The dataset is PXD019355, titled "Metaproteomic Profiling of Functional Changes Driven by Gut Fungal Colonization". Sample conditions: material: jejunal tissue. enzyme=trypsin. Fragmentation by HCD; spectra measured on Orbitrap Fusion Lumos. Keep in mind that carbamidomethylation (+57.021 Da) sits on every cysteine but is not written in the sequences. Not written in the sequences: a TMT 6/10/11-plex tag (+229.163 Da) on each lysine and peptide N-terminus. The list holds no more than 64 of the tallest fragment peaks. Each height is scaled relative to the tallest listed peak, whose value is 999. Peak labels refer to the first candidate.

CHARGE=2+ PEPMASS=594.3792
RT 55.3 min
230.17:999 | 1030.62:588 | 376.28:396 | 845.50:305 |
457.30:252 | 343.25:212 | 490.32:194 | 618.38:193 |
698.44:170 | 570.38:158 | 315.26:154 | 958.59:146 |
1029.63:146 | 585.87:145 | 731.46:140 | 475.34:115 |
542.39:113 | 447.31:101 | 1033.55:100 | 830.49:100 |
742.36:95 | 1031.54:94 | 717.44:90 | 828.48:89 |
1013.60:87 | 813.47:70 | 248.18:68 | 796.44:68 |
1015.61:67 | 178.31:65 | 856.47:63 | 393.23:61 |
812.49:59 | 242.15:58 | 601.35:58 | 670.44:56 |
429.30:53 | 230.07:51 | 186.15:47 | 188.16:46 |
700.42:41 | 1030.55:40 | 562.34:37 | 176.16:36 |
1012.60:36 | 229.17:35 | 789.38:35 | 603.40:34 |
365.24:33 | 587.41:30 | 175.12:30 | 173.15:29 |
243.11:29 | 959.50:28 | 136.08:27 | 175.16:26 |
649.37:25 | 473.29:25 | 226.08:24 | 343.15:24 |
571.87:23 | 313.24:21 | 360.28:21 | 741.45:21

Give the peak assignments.
y1 +K 376.28
y3 +GG 490.32
y4 +Q 618.38
y5 +L 731.46
y6 +N 845.50
b1 +L 343.25
b2 +N 457.30
b3 +L 570.38
b4 +Q 698.44
b6 +GG 812.49
y3-NH3 473.29
y4-NH3 601.35
y6-NH3 828.48
a1 315.26
a2 429.30
a3 542.39
a4 670.44
precursor-NH3²⁺ 585.87
int. LQ 242.15
int. QGG 243.11
cleaved tag 230.17

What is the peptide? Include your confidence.
LNLQGGK
Chance of being right: 95%
Also possible: none found

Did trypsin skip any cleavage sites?
Missed cleavages: none.

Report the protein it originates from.
Lipopolysaccharide-responsive and beige-like anchor protein (Lrba, Q9ESE1), residues 2319 to 2325.

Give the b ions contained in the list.
b1, b2, b3, b4 and b6.

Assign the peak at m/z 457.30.
The ion b2 gives the peak at m/z 457.30; it corresponds to the first 2 residues (LN), charge 1+.